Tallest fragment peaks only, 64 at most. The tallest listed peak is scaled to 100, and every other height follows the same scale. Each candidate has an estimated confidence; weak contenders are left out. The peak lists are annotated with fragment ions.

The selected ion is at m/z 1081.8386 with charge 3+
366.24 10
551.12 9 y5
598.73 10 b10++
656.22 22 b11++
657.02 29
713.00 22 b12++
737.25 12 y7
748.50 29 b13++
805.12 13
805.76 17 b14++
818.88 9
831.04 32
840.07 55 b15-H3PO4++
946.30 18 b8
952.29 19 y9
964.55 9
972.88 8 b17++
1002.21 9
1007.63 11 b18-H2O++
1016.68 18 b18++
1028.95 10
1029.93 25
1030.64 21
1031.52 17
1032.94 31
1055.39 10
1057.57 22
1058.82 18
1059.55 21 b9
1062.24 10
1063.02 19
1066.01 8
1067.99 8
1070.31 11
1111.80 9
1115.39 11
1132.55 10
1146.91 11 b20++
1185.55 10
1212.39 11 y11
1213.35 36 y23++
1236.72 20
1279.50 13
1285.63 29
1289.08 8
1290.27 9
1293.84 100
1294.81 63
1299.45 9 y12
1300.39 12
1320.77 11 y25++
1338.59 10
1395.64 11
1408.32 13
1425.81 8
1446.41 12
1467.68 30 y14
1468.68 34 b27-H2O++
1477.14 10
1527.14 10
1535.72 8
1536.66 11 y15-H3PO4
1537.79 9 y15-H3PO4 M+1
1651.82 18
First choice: [+229.1629]-GDSDTLGALHDLANS[+79.9663]PASFLSQSVSSSDR
Confidence: 0.99
Modifications: a TMT 6/10/11-plex tag on the N-terminus and phosphorylation on S15
Elemental formula: C129[13C]4H213N37[15N]O54P
Theoretical neutral mass: 3242.4931 Da
Bonds covered: 15 of 28
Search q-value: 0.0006
Taxon: Homo sapiens
Residues the ladder does not order: G1-D4, T5-L6, G7-A8, P16-A17, F19-L20, S21-Q22, S23-V24, S25-R29

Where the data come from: Species sampled: Homo sapiens. The sample: strain: HEK293T; material: cells; extract: phosphopeptide enrichment (Fe-NTA); fraction: 6. The proteins had been digested by trypsin. Fragmentation was carried out by CID, with Orbitrap Fusion Lumos as the instrument. Fragment m/z values are accurate only to about 0.5.